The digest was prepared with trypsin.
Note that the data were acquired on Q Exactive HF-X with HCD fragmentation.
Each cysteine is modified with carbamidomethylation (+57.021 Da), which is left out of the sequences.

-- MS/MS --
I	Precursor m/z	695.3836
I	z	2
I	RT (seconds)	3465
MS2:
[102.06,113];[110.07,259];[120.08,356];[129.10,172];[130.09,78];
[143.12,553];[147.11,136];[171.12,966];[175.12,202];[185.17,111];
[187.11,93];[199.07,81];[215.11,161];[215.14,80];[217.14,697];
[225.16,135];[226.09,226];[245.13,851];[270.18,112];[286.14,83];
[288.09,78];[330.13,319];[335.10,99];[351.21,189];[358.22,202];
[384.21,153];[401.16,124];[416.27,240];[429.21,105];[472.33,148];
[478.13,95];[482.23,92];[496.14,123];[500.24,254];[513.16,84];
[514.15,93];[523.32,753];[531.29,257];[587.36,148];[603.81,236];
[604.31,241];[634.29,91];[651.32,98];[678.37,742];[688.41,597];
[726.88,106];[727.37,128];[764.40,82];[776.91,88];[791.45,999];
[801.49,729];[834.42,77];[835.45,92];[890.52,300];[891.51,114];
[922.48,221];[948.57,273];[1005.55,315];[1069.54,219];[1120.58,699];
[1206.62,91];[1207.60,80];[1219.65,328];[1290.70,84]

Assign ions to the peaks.
120.08 (imm(F)); 143.12 (a(2)); 171.12 (b(2)); 175.12 (y(1)); 270.18 (b(3)); 286.14 (int(AVD)); 330.13 (int(VDD)); 416.27 (y(3)); 429.21 (int(VDDV)); 482.23 (b(5)-H2O); 500.24 (b(5)); 531.29 (y(4)); 678.37 (y(5)); 791.45 (y(6)); 890.52 (y(7)); 1005.55 (y(8)); 1120.58 (y(9)); 1219.65 (y(10))

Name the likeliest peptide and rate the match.
1) VAVDDVLFDQLR - 0.99
Probably mixed in: ENGDDVFVHFSAIQGDGFK, charge 3, m/z 694.66; its peaks: 147.11 (y(1)); 351.21 (y(3)); 651.32 (y(6)); 764.40 (y(7)); 835.45 (y(8)); 922.48 (y(9)); 1069.54 (y(10))